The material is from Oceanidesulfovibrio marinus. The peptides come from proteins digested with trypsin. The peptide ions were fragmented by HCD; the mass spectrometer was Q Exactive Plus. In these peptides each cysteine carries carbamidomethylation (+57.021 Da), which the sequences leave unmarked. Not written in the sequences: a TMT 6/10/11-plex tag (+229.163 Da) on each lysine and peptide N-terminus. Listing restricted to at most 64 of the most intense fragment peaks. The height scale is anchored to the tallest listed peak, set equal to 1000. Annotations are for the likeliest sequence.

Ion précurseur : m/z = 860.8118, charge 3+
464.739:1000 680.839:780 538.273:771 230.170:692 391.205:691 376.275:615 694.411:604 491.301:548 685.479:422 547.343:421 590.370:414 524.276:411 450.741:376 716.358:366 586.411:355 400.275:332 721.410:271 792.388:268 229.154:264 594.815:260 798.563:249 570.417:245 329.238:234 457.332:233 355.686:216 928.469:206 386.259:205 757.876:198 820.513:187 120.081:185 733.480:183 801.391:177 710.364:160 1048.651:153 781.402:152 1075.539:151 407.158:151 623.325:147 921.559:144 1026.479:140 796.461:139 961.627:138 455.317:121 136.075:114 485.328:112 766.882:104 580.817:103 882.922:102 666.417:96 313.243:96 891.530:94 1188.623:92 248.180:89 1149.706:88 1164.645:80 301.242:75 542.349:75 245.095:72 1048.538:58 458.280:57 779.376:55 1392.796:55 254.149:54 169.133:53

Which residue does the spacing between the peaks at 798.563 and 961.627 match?
Gap 163.064: tyrosine (Y), residue mass 163.063.

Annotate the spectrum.
464.739 -> b6++ | 680.839 -> b10++ | 538.273 -> b7++ | 230.170 -> whole tag | 391.205 -> b5++ | 685.479 -> y4 | 716.358 -> b11++ | 586.411 -> y3 | 229.154 -> y2 | 594.815 -> b8++ | 798.563 -> y5 | 570.417 -> internal IVK | 457.332 -> internal VK | 355.686 -> b4++ | 928.469 -> b6 | 757.876 -> b12-H2O++ | 120.081 -> imm. F | 733.480 -> internal YIVK | 801.391 -> b13-H2O++ | 710.364 -> b4 | 1048.651 -> y7 | 781.402 -> b5 | 1075.539 -> b7 | 623.325 -> b9++ | 961.627 -> y6 | 455.317 -> internal KP | 136.075 -> imm. Y | 766.882 -> b12++ | 882.922 -> b14-H2O++ | 1188.623 -> b8 | 1149.706 -> y8 | 458.280 -> b2 | 1392.796 -> y11

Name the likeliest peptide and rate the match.
EVHDAFFLGDATSYIVKPL
Assignment confidence: 95%

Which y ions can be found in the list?
y2, y3, y4, y5, y6, y7, y8 and y11.

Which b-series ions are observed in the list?
b2, b4, b5, b6, b7, b8, b9, b10, b11 and b12.